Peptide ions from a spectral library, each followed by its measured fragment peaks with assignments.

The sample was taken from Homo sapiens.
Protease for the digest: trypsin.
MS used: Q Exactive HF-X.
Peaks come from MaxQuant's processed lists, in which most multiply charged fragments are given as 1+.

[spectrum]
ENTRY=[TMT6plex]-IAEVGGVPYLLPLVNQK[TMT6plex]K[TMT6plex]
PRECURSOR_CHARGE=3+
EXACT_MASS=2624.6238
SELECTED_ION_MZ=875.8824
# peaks
102.055:4 [imm. E]
110.072:62
120.081:18
136.076:10 [imm. Y]
159.092:4
167.093:7
171.113:11
173.150:7
175.120:4
176.160:4
181.098:32
183.113:4
183.150:8
186.154:4
188.160:5
195.088:4
199.108:20
201.124:7
211.145:6
212.104:6
224.115:7
226.083:5
227.103:6
229.094:4
229.119:9
230.171:100 [tag ion]
233.129:13
248.182:4
254.078:30
261.124:17
280.167:20
287.100:19
295.142:5
298.178:8
313.245:4
315.260:6 [a1]
343.255:10 [b1]
344.147:4
365.240:4
374.209:12
376.277:58 [y1]
393.235:9
399.225:4
409.209:4
414.293:5 [b2]
417.142:8
427.221:25
434.168:27
434.252:4
450.163:9
452.179:9
462.247:4
463.309:32
467.190:16
485.201:3
505.319:17
524.276:4
526.290:3
533.238:8
543.336:13 [b3]
551.248:3
565.360:8
566.259:10
618.405:18
639.305:28
642.404:4 [b4]
677.384:8
699.427:5 [b5]
711.426:33
731.489:11
752.388:6
756.448:27 [b6]
824.511:19
827.521:8 [a7]
844.427:5
855.517:34 [b7]
866.429:6
894.554:4
939.539:28
975.639:9 [y4]
1038.607:15
1074.708:5 [y5]
1115.634:5 [b9]
1122.639:5
1126.705:33
1128.528:8
1128.721:4
1149.639:6
1167.651:24
1266.718:5
1284.845:36 [y7]
1397.928:5 [y8]
1631.856:5
1787.891:4
1804.905:48
1987.044:5
2015.040:4
2072.069:5
2129.086:13
2238.152:4
Match probability: 99%

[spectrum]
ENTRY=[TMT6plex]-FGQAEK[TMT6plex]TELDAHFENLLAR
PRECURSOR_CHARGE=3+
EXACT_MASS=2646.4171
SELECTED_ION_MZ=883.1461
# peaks
101.071:3 [imm. Q]
110.072:19 [imm. H]
112.087:3 [imm. R-NH3]
120.081:6 [imm. F]
136.076:5
141.103:4
155.126:3
156.124:3
158.093:3 [y1-NH3]
158.130:3
158.136:3
159.092:2
169.098:3
173.150:6
175.119:30 [y1]
175.157:3
176.160:5
186.124:2
186.153:4
188.160:5
209.104:3 [int AH]
229.130:2 [y2-NH3]
230.171:70 [tag ion]
246.157:5 [y2]
248.181:3
285.136:2 [int HF]
343.255:3
349.245:8 [a1]
356.173:2 [int AHF]
359.241:3 [y3]
376.276:8
377.239:12 [b1]
384.245:3
391.162:3 [int FEN]
434.261:5 [b2]
447.314:5
448.243:2
455.319:2
471.318:8
483.314:6
507.318:2
534.325:3 [a3]
546.383:3
547.312:2
562.320:8 [b3]
586.369:12 [y5]
633.358:4 [b4]
709.448:4
715.411:6 [y6]
734.406:2 [a5]
762.401:7 [b5]
779.426:2
862.481:12 [y7]
962.533:3
999.540:11 [y8]
1070.578:36 [y9]
1091.665:3 [a6]
1119.659:7 [b6]
1137.676:2
1185.604:7 [y10]
1192.623:2
1192.712:3 [a7]
1219.678:6
1220.708:5 [b7]
1298.686:7 [y11]
1321.756:7 [a8]
1349.750:15 [b8]
1420.735:10
1427.728:3 [y12]
1434.842:3 [a9]
1462.835:4 [b9]
1493.771:2
1528.780:5 [y13]
1544.859:3
1577.862:52 [b10]
1648.901:19 [b11]
1701.985:13
1757.965:10 [a12]
1785.959:15 [b12]
1886.037:6 [y14]
1933.025:5 [b13]
2018.983:2
2062.071:12 [b14]
2086.122:3 [y16]
2131.093:3
2133.073:2
2148.115:4 [a15]
2176.113:21 [b15]
2262.203:2
2271.200:10 [y18]
2290.210:11
2401.272:2
2418.270:7
2473.287:6
2475.291:10
2490.305:43
2493.314:24
2603.412:3
2630.418:13
2647.433:100 [precursor]
Match probability: 99%

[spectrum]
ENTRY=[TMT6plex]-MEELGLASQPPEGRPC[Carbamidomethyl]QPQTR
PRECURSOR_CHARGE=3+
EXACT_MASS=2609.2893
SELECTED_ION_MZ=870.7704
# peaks
101.071:3 [imm. Q]
112.087:2 [imm. R-NH3]
158.093:1 [y1-NH3]
159.077:1 [int AS]
173.150:1
175.119:10 [y1]
216.098:1 [int SQ]
226.119:2 [int QP]
230.171:15 [tag ion]
272.172:3
276.167:1 [y2]
324.157:1 [int PPE]
333.216:4 [a1]
361.212:5 [b1]
462.259:2 [a2]
484.253:2 [y4-NH3]
490.254:6 [b2]
495.257:1
501.279:4 [y4]
520.254:1
537.279:1 [int PPEGR]
591.302:3 [a3]
619.297:11 [b3]
732.382:6 [b4]
789.404:19 [b5]
874.493:2 [a6]
886.422:12 [y7]
902.488:11 [b6]
973.525:7 [b7]
1042.546:3 [b8-H2O]
1060.559:2 [b8]
1077.585:2
1082.519:2 [y9-NH3]
1099.545:13 [y9]
1170.611:2 [b9-H2O]
1188.617:4 [b9]
1211.562:1 [y10-NH3]
1266.599:2
1308.614:7 [y11-NH3]
1362.660:4
1380.673:2
1388.645:2
1405.667:23 [y12-NH3]
1422.694:11 [y12]
1533.728:1 [y13-NH3]
1550.752:1 [y13]
1620.758:1 [y14-NH3]
1637.784:2 [y14]
1708.821:3 [y15]
1724.888:2 [b14]
1821.909:1
1878.929:6 [y17]
1992.013:8 [y18]
2110.029:2 [b17]
2121.061:6 [y19]
2232.086:1 [y20-H2O]
2250.097:7 [y20]
2381.138:4
2436.153:4
2438.161:5
2454.179:35
2547.422:2
2566.274:2
2593.290:7
2610.304:100 [precursor]
Match probability: 99%

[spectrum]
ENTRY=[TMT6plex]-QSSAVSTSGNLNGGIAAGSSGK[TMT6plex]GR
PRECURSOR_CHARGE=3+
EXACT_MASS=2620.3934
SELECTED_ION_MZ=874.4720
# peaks
110.698:2
115.418:2
116.376:2
119.020:2
121.725:2
124.777:2
135.222:2
168.934:1
172.072:2 [int GN]
175.119:4 [y1]
198.275:2
214.912:36
230.171:16 [tag ion]
246.109:2 [int SSA]
259.105:2 [int SGN]
267.406:2
293.093:2
303.079:2
330.235:7 [a1]
333.001:2
351.705:3
358.230:8 [b1]
386.214:2
387.849:2
427.735:2
430.251:3 [y7-H2O^2]
439.258:3 [y7^2]
445.263:5 [b2]
480.254:3
506.592:2
510.294:5 [y9^2]
525.131:2
532.293:5 [b3]
555.004:2
595.039:2
603.332:16 [b4]
623.857:5 [y12^2]
631.332:5
680.881:5 [y13^2]
702.400:29 [b5]
763.447:2
771.419:5 [b6-H2O]
789.433:13 [b6]
814.440:2 [y16-NH3^2]
877.505:10 [y7]
915.707:2
948.545:10 [y8]
961.007:2
977.502:2 [b8]
1002.554:2 [y9-NH3]
1013.862:2
1019.584:24 [y9]
1135.790:2
1148.576:9 [b10]
1189.690:5 [y11]
1224.136:2
1234.147:6
1246.708:16 [y12]
1261.654:2 [b11]
1360.748:9 [y13]
1731.932:4 [y17]
2464.285:11
2603.375:19
2621.408:100 [precursor]
Match probability: 99%

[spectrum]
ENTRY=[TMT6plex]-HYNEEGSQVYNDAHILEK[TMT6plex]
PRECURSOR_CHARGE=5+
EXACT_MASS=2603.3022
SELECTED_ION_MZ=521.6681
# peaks
101.071:14 [imm. Q]
102.055:11 [imm. E]
110.072:32 [imm. H]
120.081:6
136.076:54 [imm. Y]
158.093:5
173.150:5
175.119:26
183.113:7
185.093:14
197.129:22
200.104:7
201.124:4
209.104:7
213.088:36
214.472:11
215.140:48
223.156:7
225.124:5
229.119:18
230.171:71 [tag ion]
243.135:7
248.181:7
271.177:4
288.204:85
296.161:5
313.244:5
315.260:4
318.124:11
324.131:5 [int DAH]
328.115:5
330.271:7
335.150:8
343.255:11
344.128:7
367.230:19 [b1]
376.277:45 [y1]
386.261:11
415.165:6
431.273:6
431.700:5
438.175:9 [int NDAH]
445.298:10
448.235:16
463.309:9
473.294:100
473.330:50
501.295:7
505.320:24 [y2]
519.272:29
530.293:12 [b2]
558.383:6
571.367:34
573.244:6
586.378:30
601.238:6
616.345:7 [a3]
617.837:17
618.404:49 [y3]
626.351:12
644.339:40 [b3]
650.313:58
673.375:8
701.405:51
716.380:4
721.411:9
731.489:24 [y4]
745.385:8 [a4]
765.340:47
773.380:31 [b4]
836.437:10
862.394:22
863.395:43
868.548:16 [y5]
874.428:6 [a5]
885.395:6 [b5-NH3]
886.564:7
888.574:7
902.423:28 [b5]
939.586:4 [y6]
942.419:8 [b6-NH3]
947.470:5
959.445:28 [b6]
964.500:4
1007.603:22
1010.448:6
1028.467:24 [b7-H2O]
1034.532:13
1045.492:7
1063.504:4
1122.631:37
1125.597:7
1168.656:11 [y8]
1322.730:42
1331.718:9 [y9]
1765.098:6
1904.191:9
1933.188:8
2082.958:5
2448.570:6
Match probability: 99%

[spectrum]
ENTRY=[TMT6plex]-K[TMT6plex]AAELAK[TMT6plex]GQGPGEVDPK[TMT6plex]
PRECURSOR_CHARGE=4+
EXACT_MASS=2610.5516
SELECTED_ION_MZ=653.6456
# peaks
101.071:15 [imm. Q]
102.055:4 [imm. E]
110.071:4
136.076:3
142.123:3
173.150:5
175.119:8
187.145:47
195.077:3
198.088:4
201.124:6
212.104:5
213.088:3
215.140:8
230.114:5
230.171:44 [tag ion]
237.168:4 [y2^2]
240.099:7
241.082:4
243.135:3
258.109:8
284.125:3
313.245:3
316.202:4
318.214:4
319.210:6
339.167:3
340.149:4
357.178:3
367.230:15
376.277:19 [y1]
447.314:13
466.299:17
473.330:100 [y2]
486.821:3
537.373:5
559.435:4 [a1]
560.399:4
565.368:19
587.430:6 [b1]
588.357:8 [y3]
630.472:3 [a2]
658.467:4 [b2]
661.447:4
672.308:5
693.426:15
701.510:4 [a3]
729.504:5 [b3]
762.448:23
770.439:3
780.459:12
830.552:5 [a4]
858.547:17 [b4]
888.559:9
943.640:3
1043.671:4
1132.630:8
1147.747:7
1149.653:3
1244.808:3
1276.792:7
1289.739:4
1386.833:5
1400.933:8
1404.850:10
1445.721:5
1456.948:6 [b8]
1485.909:4
1515.888:3
1532.908:4
1556.760:8
1558.016:13
1573.780:6
1586.012:23
1633.954:5
1643.035:22
1684.812:12
1684.967:3
1702.825:13
1720.991:14
1795.840:4
1797.109:12
1813.854:14
1831.867:16
1861.908:4
1898.156:15
1921.110:3
1926.151:29
1944.951:17
1984.125:15
2025.218:4
2044.019:6
2122.235:3 [b15-NH3]
2140.246:33
2282.108:4
2283.101:8
2439.427:5
2456.447:27
2595.556:8
2612.560:66
Match probability: 99%